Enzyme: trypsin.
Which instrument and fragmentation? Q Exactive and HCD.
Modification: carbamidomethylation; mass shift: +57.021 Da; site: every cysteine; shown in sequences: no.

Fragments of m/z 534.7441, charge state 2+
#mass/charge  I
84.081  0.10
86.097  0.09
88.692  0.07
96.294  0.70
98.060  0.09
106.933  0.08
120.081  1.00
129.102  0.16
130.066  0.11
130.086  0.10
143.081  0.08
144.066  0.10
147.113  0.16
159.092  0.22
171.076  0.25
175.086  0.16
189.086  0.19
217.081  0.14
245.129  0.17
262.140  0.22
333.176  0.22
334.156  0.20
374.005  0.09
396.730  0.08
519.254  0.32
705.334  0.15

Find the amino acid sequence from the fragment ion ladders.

A neutral mass of 1067.474 Da follows from the precursor at m/z 534.7441 with charge 2+.

Stepping through the y ions from the C-terminus, beginning from water plus a proton (19.018):
y1 147.113: +128.095 = K
y2 262.140: +115.027 = D
y3 333.176: +71.036 = A
y4 519.254: +186.078 = W
y5 705.334: +186.080 = W
Subtracting the last y ion from MH+: 363.15 = a gap, left open

The steps fix <gap 363.15>WWADK, where a mass stands for residues that they leave open.

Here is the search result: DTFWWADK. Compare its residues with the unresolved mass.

The gap of 363.15 is DTF, calculated 363.143.
Whole peptide: calculated 1067.471 Da, measured 1067.474.

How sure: almost certain
Fragment assignments: imm(K-NH3) 84.081, imm(F) 120.081, y1-H2O 129.102, y1-NH3 130.086, y1 147.113, imm(W) 159.092, a2 189.086, b2 217.081, y2 262.140, y3 333.176, int. FW 334.156, y4 519.254, y5 705.334